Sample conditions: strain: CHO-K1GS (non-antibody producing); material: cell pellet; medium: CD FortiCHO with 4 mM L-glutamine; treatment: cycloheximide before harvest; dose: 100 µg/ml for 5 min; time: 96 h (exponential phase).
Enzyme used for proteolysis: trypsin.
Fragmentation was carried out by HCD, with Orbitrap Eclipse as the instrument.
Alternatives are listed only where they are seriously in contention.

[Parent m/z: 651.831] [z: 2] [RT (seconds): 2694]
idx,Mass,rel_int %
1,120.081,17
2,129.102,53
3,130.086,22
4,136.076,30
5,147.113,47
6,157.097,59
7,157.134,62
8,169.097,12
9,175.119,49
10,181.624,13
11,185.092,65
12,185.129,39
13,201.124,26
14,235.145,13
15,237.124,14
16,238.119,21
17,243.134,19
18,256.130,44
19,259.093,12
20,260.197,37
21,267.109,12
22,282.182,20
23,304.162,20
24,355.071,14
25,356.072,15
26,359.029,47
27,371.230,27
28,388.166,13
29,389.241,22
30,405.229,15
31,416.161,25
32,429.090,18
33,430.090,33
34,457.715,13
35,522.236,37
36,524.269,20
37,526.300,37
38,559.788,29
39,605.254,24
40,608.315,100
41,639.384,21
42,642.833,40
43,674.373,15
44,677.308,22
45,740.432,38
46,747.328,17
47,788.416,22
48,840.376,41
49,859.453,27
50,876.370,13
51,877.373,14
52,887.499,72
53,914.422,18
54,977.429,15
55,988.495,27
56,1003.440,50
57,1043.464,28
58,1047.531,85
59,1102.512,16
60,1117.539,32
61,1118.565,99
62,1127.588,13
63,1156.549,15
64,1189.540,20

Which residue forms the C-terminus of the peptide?
Lysine, symbol K.

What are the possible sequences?
SPAC(cam)FTLHELK
ID confidence: confident, 99%

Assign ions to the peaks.
* 147.113 = y1
* 260.197 = y2
* 389.241 = y3
* 526.300 = y4
* 639.384 = y5
* 740.432 = y6
* 887.499 = y7
* 1047.531 = y8
* 524.269 = y8++
* 1118.565 = y9
* 559.788 = y9++
* 608.315 = y10++
* 185.092 = b2
* 256.130 = b3
* 416.161 = b4
* 914.422 = b8
* 457.715 = b8++
* 1043.464 = b9
* 522.236 = b9++
* 1156.549 = b10
* 129.102 = y1-H2O
* 130.086 = y1-NH3
* 371.230 = y3-H2O
* 238.119 = b3-H2O
* 157.097 = a2
* 388.166 = a4
* 169.097 = int. PA
* 243.134 = int. EL
* 267.109 = int. HE
* 120.081 = F immonium

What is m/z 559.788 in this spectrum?
The ion at m/z 559.788 is y9++, corresponding to the last 9 residues (ACFTLHELK), charge 2+.

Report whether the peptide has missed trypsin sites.
There are none.

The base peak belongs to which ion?
You are looking at y10++ at m/z 608.315, which corresponds to the last 10 residues (PACFTLHELK), charge 2+.

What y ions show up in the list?
y1, y2, y3, y4, y5, y6, y7, y8, y9 and y10.